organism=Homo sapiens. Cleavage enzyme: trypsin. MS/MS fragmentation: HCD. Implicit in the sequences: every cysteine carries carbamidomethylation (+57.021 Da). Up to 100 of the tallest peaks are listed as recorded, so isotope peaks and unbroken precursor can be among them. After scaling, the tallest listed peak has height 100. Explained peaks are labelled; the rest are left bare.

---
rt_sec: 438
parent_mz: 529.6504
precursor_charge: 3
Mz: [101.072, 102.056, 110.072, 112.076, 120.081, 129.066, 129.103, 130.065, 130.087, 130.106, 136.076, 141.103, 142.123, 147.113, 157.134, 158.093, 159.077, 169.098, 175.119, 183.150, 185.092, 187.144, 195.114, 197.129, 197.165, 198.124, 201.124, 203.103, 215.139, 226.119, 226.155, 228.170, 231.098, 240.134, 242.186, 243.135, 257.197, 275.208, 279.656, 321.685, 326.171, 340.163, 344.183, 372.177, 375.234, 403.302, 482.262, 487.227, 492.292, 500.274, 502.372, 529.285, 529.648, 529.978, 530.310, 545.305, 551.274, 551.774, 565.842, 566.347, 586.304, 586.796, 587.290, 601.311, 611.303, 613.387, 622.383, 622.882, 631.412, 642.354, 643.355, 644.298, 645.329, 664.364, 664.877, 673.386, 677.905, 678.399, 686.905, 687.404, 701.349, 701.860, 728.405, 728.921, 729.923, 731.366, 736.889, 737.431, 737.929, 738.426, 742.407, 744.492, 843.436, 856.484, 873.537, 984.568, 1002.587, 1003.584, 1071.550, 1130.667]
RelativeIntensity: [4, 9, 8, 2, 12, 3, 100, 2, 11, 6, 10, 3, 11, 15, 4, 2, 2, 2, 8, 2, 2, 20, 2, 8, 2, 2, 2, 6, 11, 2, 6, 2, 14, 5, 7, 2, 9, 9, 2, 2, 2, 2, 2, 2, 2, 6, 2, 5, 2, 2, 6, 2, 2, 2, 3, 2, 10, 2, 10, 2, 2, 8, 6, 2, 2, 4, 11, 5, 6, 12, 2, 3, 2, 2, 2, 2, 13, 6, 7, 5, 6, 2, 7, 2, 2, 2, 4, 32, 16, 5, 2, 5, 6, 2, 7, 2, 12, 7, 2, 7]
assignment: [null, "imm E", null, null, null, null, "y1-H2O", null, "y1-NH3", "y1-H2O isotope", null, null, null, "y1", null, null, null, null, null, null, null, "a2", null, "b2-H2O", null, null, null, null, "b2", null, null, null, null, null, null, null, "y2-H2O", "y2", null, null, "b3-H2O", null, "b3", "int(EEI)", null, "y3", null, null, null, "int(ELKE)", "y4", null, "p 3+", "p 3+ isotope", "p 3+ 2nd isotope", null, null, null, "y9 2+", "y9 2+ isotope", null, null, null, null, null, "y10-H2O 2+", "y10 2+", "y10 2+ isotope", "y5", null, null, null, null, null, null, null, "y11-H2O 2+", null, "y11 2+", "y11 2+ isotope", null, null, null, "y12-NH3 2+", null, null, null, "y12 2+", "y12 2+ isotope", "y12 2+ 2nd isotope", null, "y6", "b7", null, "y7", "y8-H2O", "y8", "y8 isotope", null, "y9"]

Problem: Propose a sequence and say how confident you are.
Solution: ITELKEEIEVKKK
Posterior probability: 0.99
Other possibilities: nothing close

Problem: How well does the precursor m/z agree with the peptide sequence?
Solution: m/z calculated: 529.6503. Resulting error: +0.2 ppm.

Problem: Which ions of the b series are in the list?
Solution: b2, b3 and b7.

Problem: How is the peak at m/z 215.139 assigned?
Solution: At m/z 215.139 the ion is b2, which denotes the first 2 residues (IT), charge 1+.